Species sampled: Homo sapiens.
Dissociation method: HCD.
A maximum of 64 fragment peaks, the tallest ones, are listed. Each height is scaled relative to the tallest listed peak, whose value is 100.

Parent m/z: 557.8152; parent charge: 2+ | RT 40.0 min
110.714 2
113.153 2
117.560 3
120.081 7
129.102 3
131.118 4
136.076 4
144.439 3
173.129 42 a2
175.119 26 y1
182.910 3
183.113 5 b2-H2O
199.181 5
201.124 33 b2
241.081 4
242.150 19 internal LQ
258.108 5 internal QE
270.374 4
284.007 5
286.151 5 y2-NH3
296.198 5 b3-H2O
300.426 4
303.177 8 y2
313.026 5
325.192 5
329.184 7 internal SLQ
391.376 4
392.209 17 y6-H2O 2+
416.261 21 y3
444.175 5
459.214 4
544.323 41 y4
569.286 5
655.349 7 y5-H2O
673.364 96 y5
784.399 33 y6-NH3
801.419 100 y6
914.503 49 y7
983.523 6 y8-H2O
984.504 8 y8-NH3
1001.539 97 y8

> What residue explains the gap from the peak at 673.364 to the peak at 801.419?
Gap 128.055: glutamine (Q), residue mass 128.059.

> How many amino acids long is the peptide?
Peptide length = 9 residues.

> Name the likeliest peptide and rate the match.
ISLQEQLQR
Reliability: very strong, 99%

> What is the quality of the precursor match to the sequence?
Since the calculated m/z is 557.8144, the error works out to +1.5 ppm.

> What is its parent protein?
Transcription initiation factor TFIID subunit 7-like (TAF7L, Q5H9L4), residues 450 to 458.

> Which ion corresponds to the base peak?
Ion: y6. m/z: 801.419. Corresponds to the last 6 residues (QEQLQR), charge 1+.